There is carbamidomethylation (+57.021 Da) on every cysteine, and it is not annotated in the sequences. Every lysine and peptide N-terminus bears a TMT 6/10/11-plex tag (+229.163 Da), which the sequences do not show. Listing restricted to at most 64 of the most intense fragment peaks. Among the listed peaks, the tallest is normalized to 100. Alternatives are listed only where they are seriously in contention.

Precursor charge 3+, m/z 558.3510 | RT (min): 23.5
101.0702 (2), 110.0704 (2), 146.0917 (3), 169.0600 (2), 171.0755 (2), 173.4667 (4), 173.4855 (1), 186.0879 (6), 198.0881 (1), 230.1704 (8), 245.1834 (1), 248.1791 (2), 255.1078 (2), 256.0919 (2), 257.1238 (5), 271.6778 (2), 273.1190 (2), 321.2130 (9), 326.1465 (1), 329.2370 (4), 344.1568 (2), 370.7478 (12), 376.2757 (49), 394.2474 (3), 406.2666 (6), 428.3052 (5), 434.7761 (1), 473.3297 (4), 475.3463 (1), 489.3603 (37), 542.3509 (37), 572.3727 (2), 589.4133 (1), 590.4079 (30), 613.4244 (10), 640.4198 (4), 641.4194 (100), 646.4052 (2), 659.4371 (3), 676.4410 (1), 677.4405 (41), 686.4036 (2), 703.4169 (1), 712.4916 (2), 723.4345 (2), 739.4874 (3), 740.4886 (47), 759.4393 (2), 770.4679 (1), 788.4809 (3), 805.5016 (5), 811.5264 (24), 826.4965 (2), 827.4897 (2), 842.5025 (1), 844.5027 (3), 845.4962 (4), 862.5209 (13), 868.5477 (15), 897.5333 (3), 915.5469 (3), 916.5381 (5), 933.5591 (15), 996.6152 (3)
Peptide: VVNVVAGQSTLK
Confidence in the match: 99%
Modified residues: only the fixed ones; Mass error: +1.4 ppm; Bond coverage: 11 of 11; Stretches of unproven order: none
Fragment annotation: 101.0702 [Imm-Q] | 186.0879 [GQ internal] | 230.1704 [whole tag] | 245.1834 [y(2)++] | 255.1078 [GQS-H2O internal] | 257.1238 [AGQ internal] | 273.1190 [GQS internal] | 329.2370 [b(1)] | 344.1568 [AGQS internal] | 376.2757 [y(1)] | 394.2474 [y(5)-H2O++] | 428.3052 [b(2)] | 489.3603 [y(2)] | 542.3509 [b(3)] | 590.4079 [y(3)] | 613.4244 [a(4)] | 641.4194 [b(4)] | 677.4405 [y(4)] | 712.4916 [a(5)] | 740.4886 [b(5)] | 805.5016 [y(5)] | 811.5264 [b(6)] | 844.5027 [y(6)-H2O] | 845.4962 [y(6)-NH3] | 862.5209 [y(6)] | 868.5477 [b(7)] | 915.5469 [y(7)-H2O] | 916.5381 [y(7)-NH3] | 933.5591 [y(7)]

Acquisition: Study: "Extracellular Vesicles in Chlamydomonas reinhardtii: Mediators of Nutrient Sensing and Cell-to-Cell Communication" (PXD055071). Material from Chlamydomonas reinhardtii was analysed. Experimental condition: material: extracellular vesicles from culture medium. Proteolysis: trypsin. Fragmentation was carried out by HCD, with Orbitrap Fusion as the instrument.